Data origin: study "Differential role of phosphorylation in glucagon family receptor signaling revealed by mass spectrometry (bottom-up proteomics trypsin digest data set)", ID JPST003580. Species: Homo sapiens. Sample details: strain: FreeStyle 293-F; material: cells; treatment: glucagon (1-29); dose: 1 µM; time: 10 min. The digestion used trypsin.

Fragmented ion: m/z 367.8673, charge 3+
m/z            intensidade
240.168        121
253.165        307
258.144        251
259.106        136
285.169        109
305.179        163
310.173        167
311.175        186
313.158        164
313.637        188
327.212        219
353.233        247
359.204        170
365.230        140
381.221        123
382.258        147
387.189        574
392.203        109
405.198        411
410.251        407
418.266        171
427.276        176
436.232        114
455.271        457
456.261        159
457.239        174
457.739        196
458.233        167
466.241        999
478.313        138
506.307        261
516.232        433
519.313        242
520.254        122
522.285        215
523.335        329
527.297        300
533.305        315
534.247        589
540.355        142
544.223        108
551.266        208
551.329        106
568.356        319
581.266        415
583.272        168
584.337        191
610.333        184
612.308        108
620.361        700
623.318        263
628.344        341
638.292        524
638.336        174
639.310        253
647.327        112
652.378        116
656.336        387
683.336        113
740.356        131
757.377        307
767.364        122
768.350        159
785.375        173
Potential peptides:
* (+57.02)-IRQLEEEK: 85%
Precursor mass error: -2.3 ppm
Backbone bonds with an ion: 5 of 7
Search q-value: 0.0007
Species: Homo sapiens
Neutral mass: 1100.580 Da
Residues whose order the peaks leave open: E6-K8
Ion assignments:
y3+ 405.198
y4+ 534.247
y5+ 647.327
y7++ 466.241
b2+ 327.212
b3+ 455.271
b4+ 568.356
y2-H2O+ 258.144
y3-H2O+ 387.189
y4-H2O+ 516.232
y4-NH3++ 259.106
y6-H2O+ 757.377
y7-H2O++ 457.239
y7-NH3++ 457.739
b4-NH3+ 551.329
a3+ 427.276
int RQLE 527.297